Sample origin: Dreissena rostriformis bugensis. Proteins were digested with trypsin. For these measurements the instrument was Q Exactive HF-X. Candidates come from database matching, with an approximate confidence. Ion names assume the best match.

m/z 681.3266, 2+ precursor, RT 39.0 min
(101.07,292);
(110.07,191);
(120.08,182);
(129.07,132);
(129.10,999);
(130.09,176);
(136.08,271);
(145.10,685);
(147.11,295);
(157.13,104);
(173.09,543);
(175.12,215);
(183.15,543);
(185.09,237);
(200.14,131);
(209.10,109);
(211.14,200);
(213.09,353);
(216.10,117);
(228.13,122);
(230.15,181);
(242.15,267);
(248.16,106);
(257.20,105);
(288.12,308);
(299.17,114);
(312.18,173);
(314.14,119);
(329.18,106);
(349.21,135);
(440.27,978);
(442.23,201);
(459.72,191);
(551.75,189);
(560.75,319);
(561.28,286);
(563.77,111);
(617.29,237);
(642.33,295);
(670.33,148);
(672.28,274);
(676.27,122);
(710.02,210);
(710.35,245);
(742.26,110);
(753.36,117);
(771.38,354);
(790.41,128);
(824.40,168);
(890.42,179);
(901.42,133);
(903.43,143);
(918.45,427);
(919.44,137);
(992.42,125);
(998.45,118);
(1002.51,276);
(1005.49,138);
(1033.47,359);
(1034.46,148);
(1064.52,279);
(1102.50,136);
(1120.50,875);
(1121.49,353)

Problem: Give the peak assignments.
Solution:
147.11  y1+ +K
440.27  y3+ +HR
642.33  y5+ +SD
771.38  y6+ +E
918.45  y7+ +F
459.72  y7++
1033.47  y8+ +D
1120.50  y9+ +S
560.75  y9++
617.29  y10++ +I
129.07  b2+ +GA
242.15  b3+ +I
329.18  b4+ +S
129.10  y1-H2O+
130.09  y1-NH3+
753.36  y6-H2O+
901.42  y7-NH3+
1102.50  y9-H2O+
551.75  y9-H2O++
101.07  a2+
110.07  H immonium
120.08  F immonium

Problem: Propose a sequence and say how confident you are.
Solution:
- GAISDFESDHRK (confident)

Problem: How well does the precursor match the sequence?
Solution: Theoretical m/z = 681.3258, thus error = +1.1 ppm.